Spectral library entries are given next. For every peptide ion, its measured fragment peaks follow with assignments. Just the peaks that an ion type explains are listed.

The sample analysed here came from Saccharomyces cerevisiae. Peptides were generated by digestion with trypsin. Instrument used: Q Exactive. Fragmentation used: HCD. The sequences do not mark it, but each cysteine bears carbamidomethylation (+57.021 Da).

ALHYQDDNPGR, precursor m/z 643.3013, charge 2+
136.075	142	immonium Y
175.118	148	y1
273.133	134	int. HY-28
301.127	343	int. HY
304.175	296	b3-18
312.165	144	y3-17
322.186	999	b3
329.191	73	y3
443.232	498	y4
551.237	646	y9(2+)
558.262	121	y5
673.284	117	y6
801.345	621	y7
964.409	930	y8
1101.462	116	y9
P(correct): 99%

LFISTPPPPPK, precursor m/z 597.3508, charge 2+
120.081	470	immonium F
129.102	136	y1-18
130.086	18	y1-17
147.112	67	y1
171.076	14	int. ST-18
171.113	14	int. TP-28
173.128	90	int. IS-28
181.097	22	int. TP-18
183.113	47	int. IS-18
189.086	20	int. ST
195.112	73	int. PP
199.107	40	int. TP
201.123	108	int. IS
226.154	21	y2-18
233.164	999	a2
244.165	174	y2
261.159	776	b2
268.165	14	y5(2+)
284.159	132	int. IST-18
302.170	17	int. IST
316.691	42	y6(2+)
323.207	46	y3-18
341.217	368	y3
358.211	84	y7-18(2+)
374.243	48	b3
420.260	44	y4-18
438.270	718	y4
449.238	16	int. FIST
535.323	369	y5
632.375	760	y6
733.424	87	y7
803.425	18	y8-17
820.454	279	y8
915.527	15	y9-18
933.540	303	y9
P(correct): 99%